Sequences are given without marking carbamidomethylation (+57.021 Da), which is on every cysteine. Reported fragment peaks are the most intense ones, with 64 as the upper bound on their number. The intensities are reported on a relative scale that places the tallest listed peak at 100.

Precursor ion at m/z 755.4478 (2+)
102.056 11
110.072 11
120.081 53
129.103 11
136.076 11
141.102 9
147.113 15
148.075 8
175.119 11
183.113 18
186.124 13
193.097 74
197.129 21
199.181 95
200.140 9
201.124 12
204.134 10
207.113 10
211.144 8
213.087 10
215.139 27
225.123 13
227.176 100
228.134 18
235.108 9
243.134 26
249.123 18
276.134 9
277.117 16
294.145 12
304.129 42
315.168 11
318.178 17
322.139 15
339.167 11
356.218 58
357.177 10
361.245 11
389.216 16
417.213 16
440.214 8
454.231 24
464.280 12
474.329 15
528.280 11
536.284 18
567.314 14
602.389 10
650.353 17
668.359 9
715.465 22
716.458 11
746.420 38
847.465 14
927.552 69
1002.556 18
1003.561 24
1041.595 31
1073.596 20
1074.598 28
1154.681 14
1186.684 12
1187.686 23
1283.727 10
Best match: LLEINPDLQLTIK (confidence 99%)
Theoretical neutral mass: 1508.8814 Da
Error: -0.2 ppm
Share of listed intensity explained: 42%
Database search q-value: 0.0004
Neutral mass: 1508.881 Da
Matched peaks: imm. E (102.056) | y1-H2O (129.103) | y1 (147.113) | a2 (199.181) | b2 (227.176) | int(EIN-H2O) (339.167) | b3 (356.218) | int(EIN) (357.177) | y3 (361.245) | int(INPD) (440.214) | int(EINP) (454.231) | y8 2+ (464.280) | y4 (474.329) | int(PDLQL) (567.314) | y5 (602.389) | int(PDLQLT) (668.359) | y6 (715.465) | y8 (927.552) | y9 (1041.595) | y10 (1154.681) | y11 (1283.727)

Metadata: The sample was obtained from Methylomonas sp. Experimental condition: strain: DH-1; material: cells; medium: nitrate mineral salts medium with 20% methane. The peptides come from proteins digested with trypsin. Measured on Q Exactive Plus (HCD).